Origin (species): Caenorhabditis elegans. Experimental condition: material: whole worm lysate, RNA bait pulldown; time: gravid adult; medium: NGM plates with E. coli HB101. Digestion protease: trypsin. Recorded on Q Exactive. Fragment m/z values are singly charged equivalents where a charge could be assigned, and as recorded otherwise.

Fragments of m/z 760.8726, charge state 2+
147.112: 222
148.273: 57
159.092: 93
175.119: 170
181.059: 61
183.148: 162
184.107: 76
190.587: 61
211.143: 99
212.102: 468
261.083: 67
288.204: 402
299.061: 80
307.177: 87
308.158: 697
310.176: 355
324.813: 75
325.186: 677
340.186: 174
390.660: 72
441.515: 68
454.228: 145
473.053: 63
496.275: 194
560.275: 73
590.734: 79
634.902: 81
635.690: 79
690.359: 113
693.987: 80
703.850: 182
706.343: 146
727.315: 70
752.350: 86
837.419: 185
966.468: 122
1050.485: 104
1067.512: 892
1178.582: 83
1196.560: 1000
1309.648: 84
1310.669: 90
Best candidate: NPLETEFGHSVYK, very high, 99%
Modifications: none; Formula: C69H101N17O22; Calculated monoisotopic mass: 1519.7307 Da; Precursor error: -0.0 ppm; Intensity explained: 75%; Bond coverage: 10 of 12; Residues whose order the peaks leave open: G8-H9, S10-V11
Explained peaks: 1196.560 y10; 1067.512 y9; 308.158 b3-NH3; 325.186 b3; 212.102 b2; 310.176 y2; 147.112 y1; 496.275 y4; 837.419 y7; 703.850 y12++; 340.186 PLE internal; 183.148 PL-CO internal; 454.228 b4; 966.468 y8; 690.359 y6; 1050.485 y9-NH3; 211.143 PL internal; 307.177 b3-H2O; 752.350 precursor-NH3++; 1309.648 y11; 184.107 a2